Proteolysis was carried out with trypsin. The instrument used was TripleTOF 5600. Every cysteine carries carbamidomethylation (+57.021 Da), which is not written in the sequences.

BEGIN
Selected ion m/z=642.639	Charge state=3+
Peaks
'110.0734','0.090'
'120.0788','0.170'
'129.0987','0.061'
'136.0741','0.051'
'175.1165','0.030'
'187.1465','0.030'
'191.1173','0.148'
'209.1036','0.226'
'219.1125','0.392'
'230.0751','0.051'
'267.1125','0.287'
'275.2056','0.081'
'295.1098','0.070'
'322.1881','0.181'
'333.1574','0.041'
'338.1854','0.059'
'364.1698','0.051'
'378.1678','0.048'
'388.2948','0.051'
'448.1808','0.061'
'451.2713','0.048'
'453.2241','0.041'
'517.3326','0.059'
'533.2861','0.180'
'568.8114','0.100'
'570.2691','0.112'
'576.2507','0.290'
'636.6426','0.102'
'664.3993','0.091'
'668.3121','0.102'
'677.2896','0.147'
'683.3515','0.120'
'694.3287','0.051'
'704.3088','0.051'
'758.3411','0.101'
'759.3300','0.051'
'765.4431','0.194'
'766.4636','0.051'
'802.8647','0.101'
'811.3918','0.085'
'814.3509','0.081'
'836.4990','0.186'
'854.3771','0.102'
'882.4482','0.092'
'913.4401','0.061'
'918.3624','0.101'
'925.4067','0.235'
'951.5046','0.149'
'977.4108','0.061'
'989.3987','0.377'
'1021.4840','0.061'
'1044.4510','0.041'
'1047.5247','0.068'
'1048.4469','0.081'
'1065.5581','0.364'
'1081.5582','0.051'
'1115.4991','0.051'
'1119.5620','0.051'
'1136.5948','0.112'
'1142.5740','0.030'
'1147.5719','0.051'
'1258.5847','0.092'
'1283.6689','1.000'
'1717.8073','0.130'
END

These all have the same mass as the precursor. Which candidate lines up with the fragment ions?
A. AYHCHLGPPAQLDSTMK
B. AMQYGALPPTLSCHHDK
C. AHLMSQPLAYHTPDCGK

Answer C: AHLMSQPLAYHTPDCGK. Counting the matched b and y ions gives 0 for A, 0 for B and 13 for C.

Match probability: 99%
Peak identities: 110.0734: immonium H | 136.0741: immonium Y | 209.1036: b(2) | 322.1881: b(3) | 364.1698: y(3) | 453.2241: b(4) | 576.2507: y(5) | 636.6426: parent-H2O³⁺ | 668.3121: b(6) | 677.2896: y(6) | 683.3515: internal PLAYHT | 802.8647: y(14)²⁺ | 814.3509: y(7) | 977.4108: y(8) | 1048.4469: y(9) | 1258.5847: y(11) | 1717.8073: y(15)